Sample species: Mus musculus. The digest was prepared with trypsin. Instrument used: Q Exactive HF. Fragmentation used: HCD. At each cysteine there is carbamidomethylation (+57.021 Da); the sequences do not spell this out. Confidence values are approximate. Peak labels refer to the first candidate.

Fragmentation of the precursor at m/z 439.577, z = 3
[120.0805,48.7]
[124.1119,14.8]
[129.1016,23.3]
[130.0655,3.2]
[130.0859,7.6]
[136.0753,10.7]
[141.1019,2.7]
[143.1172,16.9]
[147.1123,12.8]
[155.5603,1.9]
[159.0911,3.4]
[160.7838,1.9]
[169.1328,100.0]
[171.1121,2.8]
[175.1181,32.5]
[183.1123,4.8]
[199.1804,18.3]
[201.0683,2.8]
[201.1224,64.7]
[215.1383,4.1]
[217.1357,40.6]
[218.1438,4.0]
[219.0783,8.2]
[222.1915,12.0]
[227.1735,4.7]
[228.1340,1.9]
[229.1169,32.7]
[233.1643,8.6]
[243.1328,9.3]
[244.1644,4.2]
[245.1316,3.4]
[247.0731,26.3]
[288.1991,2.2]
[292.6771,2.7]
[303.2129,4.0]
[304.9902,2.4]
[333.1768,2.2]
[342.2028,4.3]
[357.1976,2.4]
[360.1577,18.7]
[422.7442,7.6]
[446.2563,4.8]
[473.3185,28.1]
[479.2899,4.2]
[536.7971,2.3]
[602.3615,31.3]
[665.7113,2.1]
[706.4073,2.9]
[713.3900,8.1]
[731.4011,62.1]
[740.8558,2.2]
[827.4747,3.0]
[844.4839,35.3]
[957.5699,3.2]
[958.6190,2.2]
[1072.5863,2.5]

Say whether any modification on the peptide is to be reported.
No.

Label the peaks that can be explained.
y1 +R = 175.1181 | y2 +K = 303.2129 | y4 +GL = 473.3185 | y5 +E = 602.3615 | y6 +E = 731.4011 | y7 +L = 844.4839 | y7 2+ = 422.7442 | y8 +L = 957.5699 | y8 2+ = 479.2899 | y9 +D = 1072.5863 | y9 2+ = 536.7971 | b2 +LM = 245.1316 | b3 +D = 360.1577 | y5-H2O 2+ = 292.6771 | y6-H2O = 713.3900 | y6-H2O 2+ = 357.1976 | a2 = 217.1357 | int. DLL = 342.2028

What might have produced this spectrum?
LMDLLEEGLKR
P(correct): 0.99
Alternatives: none close

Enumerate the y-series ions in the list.
y1, y2, y4, y5, y6, y7, y8 and y9.